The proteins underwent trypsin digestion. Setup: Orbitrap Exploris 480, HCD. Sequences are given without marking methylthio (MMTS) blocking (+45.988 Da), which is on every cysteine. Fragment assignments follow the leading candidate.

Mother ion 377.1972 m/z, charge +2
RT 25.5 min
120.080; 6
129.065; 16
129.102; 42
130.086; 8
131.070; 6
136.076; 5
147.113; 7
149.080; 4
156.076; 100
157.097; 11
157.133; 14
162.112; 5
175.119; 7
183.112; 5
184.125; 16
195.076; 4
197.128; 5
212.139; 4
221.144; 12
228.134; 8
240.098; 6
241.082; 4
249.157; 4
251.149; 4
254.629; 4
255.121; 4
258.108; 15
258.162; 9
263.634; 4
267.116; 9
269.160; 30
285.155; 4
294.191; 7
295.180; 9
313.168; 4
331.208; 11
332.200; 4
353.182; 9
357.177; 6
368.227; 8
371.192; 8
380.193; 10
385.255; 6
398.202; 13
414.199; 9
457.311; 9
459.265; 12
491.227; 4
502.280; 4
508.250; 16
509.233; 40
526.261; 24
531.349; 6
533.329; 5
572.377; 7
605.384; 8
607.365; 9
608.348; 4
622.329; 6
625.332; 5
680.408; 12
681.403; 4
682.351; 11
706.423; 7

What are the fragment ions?
y1 +H (156.076); y2 +I (269.160); y3 +E (398.202); y4 +Q (526.261); y4++ (263.634); y5 +V (625.332); y5++ (313.168); y6 +G (682.351); b2 +AG (129.065); b3 +V (228.134); y2-H2O (251.149); y3-H2O (380.193); y4-H2O (508.250); y4-NH3 (509.233); y4-H2O++ (254.629); y4-NH3++ (255.121); internal GV-CO (129.102); internal GV (157.097); internal QE-H2O (240.098); internal QE (258.108); internal GVQ (285.155); internal QEI-H2O (353.182); internal VQE (357.177); internal QEI (371.192); internal GVQE (414.199)

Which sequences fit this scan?
AGVQEIH (99%)

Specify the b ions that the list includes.
b2 and b3.

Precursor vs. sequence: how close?
Calculated m/z 377.1981 implies an error of -2.5 ppm.